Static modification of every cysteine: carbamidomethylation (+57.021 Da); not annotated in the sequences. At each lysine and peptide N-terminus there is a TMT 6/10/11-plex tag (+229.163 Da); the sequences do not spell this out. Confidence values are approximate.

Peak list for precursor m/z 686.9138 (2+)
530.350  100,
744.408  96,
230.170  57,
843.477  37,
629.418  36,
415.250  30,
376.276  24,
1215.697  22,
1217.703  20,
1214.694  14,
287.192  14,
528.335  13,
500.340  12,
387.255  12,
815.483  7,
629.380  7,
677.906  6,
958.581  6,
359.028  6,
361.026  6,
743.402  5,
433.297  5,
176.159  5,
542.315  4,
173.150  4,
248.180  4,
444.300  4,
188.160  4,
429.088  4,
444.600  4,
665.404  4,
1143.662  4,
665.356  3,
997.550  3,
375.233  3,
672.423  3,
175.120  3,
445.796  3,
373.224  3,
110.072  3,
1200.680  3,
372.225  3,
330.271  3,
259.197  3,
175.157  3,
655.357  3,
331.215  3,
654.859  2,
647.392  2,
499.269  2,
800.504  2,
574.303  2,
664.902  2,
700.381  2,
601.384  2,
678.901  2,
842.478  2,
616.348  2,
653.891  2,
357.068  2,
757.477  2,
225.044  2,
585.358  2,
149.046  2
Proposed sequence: GQLTDVPGK
Confidence: 0.99
Modified residues: only the fixed ones; Chemical formula: C55[13C]8H107N13[15N]2O18; Theoretical neutral mass: 1371.8128 Da; Error: +0.2 ppm; Explained intensity: 71%; Bond coverage: 8 of 8; Protein match: Lysophospholipid acyltransferase 5 (Lpcat3, Q5FVN0); Organism: Rattus norvegicus; Neutral mass: 1371.813 Da
Matched peaks:
m/z 230.170: tag ion
m/z 259.197: a1
m/z 287.192: b1
m/z 376.276: y1
m/z 387.255: a2
m/z 415.250: b2
m/z 433.297: y2
m/z 500.340: a3
m/z 528.335: b3
m/z 530.350: y3
m/z 601.384: a4
m/z 629.380: b4
m/z 629.418: y4
m/z 677.906: prec-H2O^2
m/z 744.408: b5
m/z 815.483: a6
m/z 843.477: b6
m/z 958.581: y7
m/z 997.550: b8

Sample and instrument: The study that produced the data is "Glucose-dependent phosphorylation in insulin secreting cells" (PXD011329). The sample under study is from Rattus norvegicus. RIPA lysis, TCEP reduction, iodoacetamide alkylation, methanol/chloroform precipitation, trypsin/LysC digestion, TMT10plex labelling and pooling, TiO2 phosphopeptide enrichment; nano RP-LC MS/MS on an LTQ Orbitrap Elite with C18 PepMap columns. Recorded for this sample: strain: INS-1E; material: cell lysate; medium: Krebs-Ringer bicarbonate HEPES buffer; multiplexed conditions: high glucose 16.7 mM and low glucose 2.5 mM at 5, 30 and 60 min. The enzyme used for digestion was trypsin. Tandem mass spectra were obtained on LTQ Orbitrap Elite.